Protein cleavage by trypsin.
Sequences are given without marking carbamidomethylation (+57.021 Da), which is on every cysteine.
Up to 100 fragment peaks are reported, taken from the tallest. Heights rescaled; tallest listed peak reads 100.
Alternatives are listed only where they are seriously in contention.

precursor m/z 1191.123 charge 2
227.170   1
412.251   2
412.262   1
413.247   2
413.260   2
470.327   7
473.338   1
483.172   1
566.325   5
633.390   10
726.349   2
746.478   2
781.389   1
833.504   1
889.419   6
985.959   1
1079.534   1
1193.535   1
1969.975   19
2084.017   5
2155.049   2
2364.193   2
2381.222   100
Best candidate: LIANPGCYPTCSTLSIYPLIK (65%) / LIANPGCYPTCSTLSIYPLLK (25%)
Mass alone cannot separate the I and L versions.
Observed mass: 2380.231 Da
Peak annotations (best match): 470.33 is y4 | 633.39 is y5 | 746.48 is y6 | 833.50 is y7 | 1969.98 is y17 | 2084.02 is y18 | 2155.05 is y19 | 227.17 is b2 | 412.25 is b4 | 566.33 is b6 | 726.35 is b7 | 889.42 is b8